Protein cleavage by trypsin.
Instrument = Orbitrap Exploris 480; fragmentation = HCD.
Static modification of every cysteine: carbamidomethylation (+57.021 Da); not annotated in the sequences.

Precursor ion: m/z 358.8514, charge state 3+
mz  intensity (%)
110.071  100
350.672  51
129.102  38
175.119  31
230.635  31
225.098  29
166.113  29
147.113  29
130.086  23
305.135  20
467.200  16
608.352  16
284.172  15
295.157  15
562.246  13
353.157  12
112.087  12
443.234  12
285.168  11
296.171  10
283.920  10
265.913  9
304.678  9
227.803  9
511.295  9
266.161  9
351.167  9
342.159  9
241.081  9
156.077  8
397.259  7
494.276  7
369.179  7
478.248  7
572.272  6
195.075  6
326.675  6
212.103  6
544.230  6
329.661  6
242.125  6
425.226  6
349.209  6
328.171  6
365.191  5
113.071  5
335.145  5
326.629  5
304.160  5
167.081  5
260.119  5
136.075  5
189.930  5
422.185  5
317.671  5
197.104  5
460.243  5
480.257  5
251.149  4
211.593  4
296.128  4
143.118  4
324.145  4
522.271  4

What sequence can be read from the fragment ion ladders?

The neutral mass calculated from the precursor m/z 358.8514 and charge 3+ is 1073.532 Da.

y fragments, read from the C-terminus, starting with one water and one proton (19.018):
y1 147.113: +128.095 = K
y2 284.172: +137.059 = H
y3 397.259: +113.087 = L/I
y4 511.295: +114.036 = N
y5 608.352: +97.057 = P
Step from the last y ion to MH+: 466.19 = an unread stretch

Starting from a proton (1.007), the b series reads from the N-terminus:
b2 225.098: +224.091 = maybe H + S; order not shown
b3 353.157: +128.059 = Q
b4 467.200: +114.043 = N

Result: <gap 224.091>QNPNLHK, incomplete where a mass is shown. L = Leu or Ile.

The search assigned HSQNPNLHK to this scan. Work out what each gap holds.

224.091 = HS (calculated 224.091)
The whole peptide comes to 1073.537 Da, against 1073.532 measured.

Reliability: 99%
Peak assignments: 110.071 = H immonium, 129.102 = y(1)-18, 130.086 = y(1)-17, 147.113 = y(1), 197.104 = a(2), 225.098 = b(2), 266.161 = y(2)-18, 284.172 = y(2), 304.678 = y(5)^2, 335.145 = b(3)-18, 353.157 = b(3), 365.191 = internal-NLH, 397.259 = y(3), 460.243 = y(8)-18^2, 467.200 = b(4), 494.276 = y(4)-17, 511.295 = y(4), 608.352 = y(5)